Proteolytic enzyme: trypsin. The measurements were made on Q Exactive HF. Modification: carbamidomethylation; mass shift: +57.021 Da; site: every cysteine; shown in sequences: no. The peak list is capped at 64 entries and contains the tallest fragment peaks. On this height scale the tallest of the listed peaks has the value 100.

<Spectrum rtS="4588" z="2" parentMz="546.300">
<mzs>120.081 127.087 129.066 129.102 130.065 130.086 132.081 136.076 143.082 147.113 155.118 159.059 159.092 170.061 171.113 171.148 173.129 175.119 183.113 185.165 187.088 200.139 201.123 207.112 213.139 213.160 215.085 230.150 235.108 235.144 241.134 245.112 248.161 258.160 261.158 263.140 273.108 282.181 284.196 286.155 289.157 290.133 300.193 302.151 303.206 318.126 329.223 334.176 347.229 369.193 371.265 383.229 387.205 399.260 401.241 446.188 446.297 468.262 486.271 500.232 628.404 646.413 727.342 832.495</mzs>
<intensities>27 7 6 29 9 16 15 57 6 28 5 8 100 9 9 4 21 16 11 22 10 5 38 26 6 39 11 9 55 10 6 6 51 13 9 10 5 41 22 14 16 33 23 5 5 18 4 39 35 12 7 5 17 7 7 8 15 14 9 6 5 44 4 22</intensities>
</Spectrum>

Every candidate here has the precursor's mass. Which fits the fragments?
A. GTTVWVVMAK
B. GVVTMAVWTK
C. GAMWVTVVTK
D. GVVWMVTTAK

Best fit: C
b and y ions matched in the spectrum: 1 for A, 3 for B, 8 for C and 2 for D.

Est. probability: 99%
Fragment ions: 129.066 (b_2) | 129.102 (y_1-H2O) | 130.086 (y_1-NH3) | 147.113 (y_1) | 159.092 (Imm-W) | 230.150 (y_2-H2O) | 248.161 (y_2) | 282.181 (int. VTV-H2O) | 300.193 (int. VTV) | 347.229 (y_3) | 369.193 (int. WVT-H2O) | 387.205 (int. WVT) | 399.260 (int. VTVV) | 401.241 (int. TVVT) | 446.188 (b_4) | 446.297 (y_4) | 486.271 (int. WVTV) | 628.404 (y_6-H2O) | 646.413 (y_6) | 832.495 (y_7)